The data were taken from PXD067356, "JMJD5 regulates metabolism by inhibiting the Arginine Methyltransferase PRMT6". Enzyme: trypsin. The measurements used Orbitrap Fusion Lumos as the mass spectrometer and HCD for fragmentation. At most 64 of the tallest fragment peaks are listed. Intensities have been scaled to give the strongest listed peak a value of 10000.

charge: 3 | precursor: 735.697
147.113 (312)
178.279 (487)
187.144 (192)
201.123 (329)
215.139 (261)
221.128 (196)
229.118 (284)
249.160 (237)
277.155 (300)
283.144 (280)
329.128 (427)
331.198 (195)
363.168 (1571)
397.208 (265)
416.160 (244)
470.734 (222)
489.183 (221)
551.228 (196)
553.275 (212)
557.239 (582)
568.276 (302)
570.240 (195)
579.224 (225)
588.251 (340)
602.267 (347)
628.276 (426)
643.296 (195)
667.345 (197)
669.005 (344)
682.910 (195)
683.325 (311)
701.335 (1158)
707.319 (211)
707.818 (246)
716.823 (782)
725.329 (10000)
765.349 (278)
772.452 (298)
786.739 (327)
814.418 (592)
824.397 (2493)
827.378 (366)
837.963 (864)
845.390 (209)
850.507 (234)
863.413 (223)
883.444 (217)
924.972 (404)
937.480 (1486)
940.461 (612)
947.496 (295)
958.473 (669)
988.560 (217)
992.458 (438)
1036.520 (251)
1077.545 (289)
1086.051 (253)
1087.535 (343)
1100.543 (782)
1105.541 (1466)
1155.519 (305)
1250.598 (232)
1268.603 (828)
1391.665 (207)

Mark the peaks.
{"147.11": "y_1", "397.21": "y_3", "557.24": "y_4", "628.28": "y_5", "725.33": "y_6", "363.17": "y_6++", "824.40": "y_7", "937.48": "y_8", "1100.54": "y_9", "1391.67": "y_12", "215.14": "b_2", "602.27": "b_5", "701.34": "b_6", "814.42": "b_7", "958.47": "b_9", "1105.54": "b_10", "1268.60": "b_11", "707.32": "y_6-H2O", "683.33": "b_6-H2O", "883.44": "b_8-H2O", "940.46": "b_9-H2O", "1087.54": "b_10-H2O", "1250.60": "b_11-H2O", "187.14": "a_2", "1077.55": "a_10", "201.12": "int. IS", "229.12": "int. EV", "249.16": "int. YL-CO", "277.16": "int. YL", "329.13": "int. PAC[+57.0215]", "416.16": "int. PAC[+57.0215]S", "489.18": "int. TEEE", "579.22": "int. PAC[+57.0215]SY"}

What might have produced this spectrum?
ITEEEVISGFYLVPAC[+57.0215]SYK
Conf.: 0.99
Alternative assignments: n/a

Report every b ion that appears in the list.
b2, b5, b6, b7, b9, b10 and b11.

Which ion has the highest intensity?
m/z 725.329 is due to y_6, that is, the last 6 residues (PACSYK), charge 1+.

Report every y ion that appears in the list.
y1, y3, y4, y5, y6, y7, y8, y9 and y12.

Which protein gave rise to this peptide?
Nucleotidyltransferase MB21D2 (MB21D2, Q8IYB1, Homo sapiens), residues 262 to 280; number of other genes with the same peptide: 1.